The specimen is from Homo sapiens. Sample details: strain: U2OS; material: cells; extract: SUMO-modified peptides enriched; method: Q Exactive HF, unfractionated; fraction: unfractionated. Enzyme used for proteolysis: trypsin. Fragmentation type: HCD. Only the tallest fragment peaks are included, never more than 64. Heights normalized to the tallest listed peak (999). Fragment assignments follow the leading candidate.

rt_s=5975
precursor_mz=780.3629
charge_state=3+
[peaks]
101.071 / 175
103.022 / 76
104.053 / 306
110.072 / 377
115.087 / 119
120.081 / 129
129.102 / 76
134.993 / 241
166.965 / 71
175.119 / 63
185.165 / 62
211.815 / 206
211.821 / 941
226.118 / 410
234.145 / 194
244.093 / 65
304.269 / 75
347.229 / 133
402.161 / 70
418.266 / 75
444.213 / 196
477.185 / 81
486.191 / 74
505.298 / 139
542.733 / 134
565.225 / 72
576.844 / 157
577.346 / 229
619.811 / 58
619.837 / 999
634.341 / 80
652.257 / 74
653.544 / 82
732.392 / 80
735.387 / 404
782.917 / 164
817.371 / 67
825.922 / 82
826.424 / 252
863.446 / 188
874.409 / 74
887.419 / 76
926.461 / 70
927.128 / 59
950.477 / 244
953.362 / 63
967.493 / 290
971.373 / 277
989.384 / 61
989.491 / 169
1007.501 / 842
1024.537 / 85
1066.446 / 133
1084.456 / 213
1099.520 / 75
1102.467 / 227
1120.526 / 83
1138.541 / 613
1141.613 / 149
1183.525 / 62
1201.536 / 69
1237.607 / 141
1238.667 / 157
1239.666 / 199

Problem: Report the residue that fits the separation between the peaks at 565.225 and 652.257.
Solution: They sit 87.032 apart, and that matches serine (S) (residue mass 87.032).

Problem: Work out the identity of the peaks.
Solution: y2 (234.145) | y3 (347.229) | y4 (418.266) | y5 (505.298) | y6 (634.341) | y7 (735.387) | y8 (863.446) | y9 (950.477) | y10 (1007.501) | y11 (1138.541) | y12 (1237.607) | b4 (402.161) | b5 (565.225) | b6 (652.257) | b9 (989.384) | b10 (1102.467) | b11 (1201.536) | y1-H2O (129.102) | y10-H2O (989.491) | y11-H2O (1120.526) | b9-H2O (971.373) | b10-H2O (1084.456) | b11-H2O (1183.525) | Q immonium (101.071) | M immonium (104.053)

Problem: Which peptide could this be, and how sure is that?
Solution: TGDQYSYSSLVMGSQTESALSK
Match confidence: very strong, 99%

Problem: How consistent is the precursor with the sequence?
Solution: theoretical_mz=780.3618; error=+1.5 ppm.